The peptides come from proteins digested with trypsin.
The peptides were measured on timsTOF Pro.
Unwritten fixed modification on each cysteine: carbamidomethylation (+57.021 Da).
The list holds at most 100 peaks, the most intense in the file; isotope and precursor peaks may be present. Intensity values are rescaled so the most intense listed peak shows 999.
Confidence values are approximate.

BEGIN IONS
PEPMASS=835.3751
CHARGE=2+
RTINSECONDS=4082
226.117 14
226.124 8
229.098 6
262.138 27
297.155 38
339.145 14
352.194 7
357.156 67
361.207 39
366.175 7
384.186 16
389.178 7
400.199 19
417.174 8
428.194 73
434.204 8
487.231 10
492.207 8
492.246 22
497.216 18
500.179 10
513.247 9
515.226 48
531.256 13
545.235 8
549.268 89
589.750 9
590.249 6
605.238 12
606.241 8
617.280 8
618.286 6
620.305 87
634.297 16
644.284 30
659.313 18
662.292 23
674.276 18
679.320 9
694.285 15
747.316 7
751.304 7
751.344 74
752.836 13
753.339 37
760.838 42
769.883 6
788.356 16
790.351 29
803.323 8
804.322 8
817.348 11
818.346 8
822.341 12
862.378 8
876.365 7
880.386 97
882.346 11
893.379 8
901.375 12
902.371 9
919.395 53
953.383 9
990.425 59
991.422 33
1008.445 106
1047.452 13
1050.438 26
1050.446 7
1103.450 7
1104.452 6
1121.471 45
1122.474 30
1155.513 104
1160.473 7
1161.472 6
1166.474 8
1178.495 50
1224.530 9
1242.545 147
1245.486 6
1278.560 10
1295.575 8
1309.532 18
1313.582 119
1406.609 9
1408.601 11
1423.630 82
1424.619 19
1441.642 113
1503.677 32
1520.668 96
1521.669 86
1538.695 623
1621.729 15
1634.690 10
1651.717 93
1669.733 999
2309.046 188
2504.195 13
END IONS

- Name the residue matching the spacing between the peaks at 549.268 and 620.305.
  Gap 71.037: alanine (A), residue mass 71.037.

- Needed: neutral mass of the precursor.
  Evaluating 2 × (m/z − 1.00728) gives 1668.736 Da.

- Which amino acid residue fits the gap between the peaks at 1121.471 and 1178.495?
  A residue mass of 57.021, that of glycine (G), matches the observed gap of 57.024.

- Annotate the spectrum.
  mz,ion
262.138,y(2)+
361.207,y(3)+
492.246,y(4)+
549.268,y(5)+
620.305,y(6)+
751.344,y(7)+
880.386,y(8)+
1008.445,y(9)+
1155.513,y(10)+
1242.545,y(11)+
1313.582,y(12)+
1441.642,y(13)+
1538.695,y(14)+
229.098,b(2)+
357.156,b(3)+
428.194,b(4)+
515.226,b(5)+
662.292,b(6)+
790.351,b(7)+
919.395,b(8)+
1050.438,b(9)+
1121.471,b(10)+
1178.495,b(11)+
1309.532,b(12)+
1408.601,b(13)+
531.256,y(5)-H2O+
862.378,y(8)-H2O+
990.425,y(9)-H2O+
1224.530,y(11)-H2O+
1295.575,y(12)-H2O+
1423.630,y(13)-H2O+
1520.668,y(14)-H2O+
760.838,y(14)-H2O++
339.145,b(3)-H2O+
497.216,b(5)-H2O+
644.284,b(6)-H2O+
1103.450,b(10)-H2O+
1160.473,b(11)-H2O+
400.199,a(4)+
487.231,a(5)+
634.297,a(6)+
1669.733,prec+
226.117,internal PQ
297.155,internal PQA
384.186,internal PQAS
434.204,internal QASF
492.207,internal SFQE
659.313,internal PQASFQ
991.422,y(9)-H2O+ isotope
1104.452,b(10)-H2O+ isotope
1122.474,b(10)+ isotope
1161.472,b(11)-H2O+ isotope
1521.669,y(14)-H2O+ isotope

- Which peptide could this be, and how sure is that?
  {"MPQASFQEMAGMVDK": 0.99}

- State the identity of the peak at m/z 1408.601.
  m/z 1408.601 is b(13)+: the first 13 residues (MPQASFQEMAGMV), charge 1+.